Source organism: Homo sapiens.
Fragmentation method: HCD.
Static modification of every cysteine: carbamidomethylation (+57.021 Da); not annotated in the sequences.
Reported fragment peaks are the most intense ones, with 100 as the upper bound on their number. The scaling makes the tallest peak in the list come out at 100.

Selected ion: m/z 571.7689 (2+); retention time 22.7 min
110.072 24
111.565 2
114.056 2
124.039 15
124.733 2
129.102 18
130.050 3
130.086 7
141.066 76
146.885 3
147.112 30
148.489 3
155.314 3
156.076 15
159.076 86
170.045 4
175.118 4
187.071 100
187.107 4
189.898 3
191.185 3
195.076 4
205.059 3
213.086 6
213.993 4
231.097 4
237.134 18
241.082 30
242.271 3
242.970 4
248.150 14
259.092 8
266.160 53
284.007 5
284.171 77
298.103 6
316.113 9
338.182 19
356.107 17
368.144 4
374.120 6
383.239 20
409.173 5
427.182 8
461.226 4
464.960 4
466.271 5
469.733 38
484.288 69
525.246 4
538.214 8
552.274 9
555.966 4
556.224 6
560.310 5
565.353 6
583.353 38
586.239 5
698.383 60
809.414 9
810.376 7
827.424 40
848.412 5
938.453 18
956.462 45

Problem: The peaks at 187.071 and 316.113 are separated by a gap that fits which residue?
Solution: For a gap of 129.042, the match is glutamate (E), with residue mass 129.043.

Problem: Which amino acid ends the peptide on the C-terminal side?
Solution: Lysine (K)

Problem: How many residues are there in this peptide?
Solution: 10 residues.

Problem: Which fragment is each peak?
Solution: 147.112 is y1 | 284.171 is y2 | 383.239 is y3 | 484.288 is y4 | 583.353 is y5 | 698.383 is y6 | 827.424 is y7 | 956.462 is y8 | 187.071 is b2 | 316.113 is b3 | 129.102 is y1-H2O | 130.086 is y1-NH3 | 266.160 is y2-H2O | 466.271 is y4-H2O | 809.414 is y7-H2O | 938.453 is y8-H2O | 469.733 is y8-H2O 2+ | 298.103 is b3-H2O | 159.076 is a2 | 231.097 is int. EE-CO | 237.134 is int. VH | 241.082 is int. EE-H2O | 259.092 is int. EE | 338.182 is int. TVH | 356.107 is int. EED-H2O | 374.120 is int. EED | 110.072 is immonium H

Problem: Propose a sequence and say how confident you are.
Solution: GEEEDVTVHK
Confidence: near certain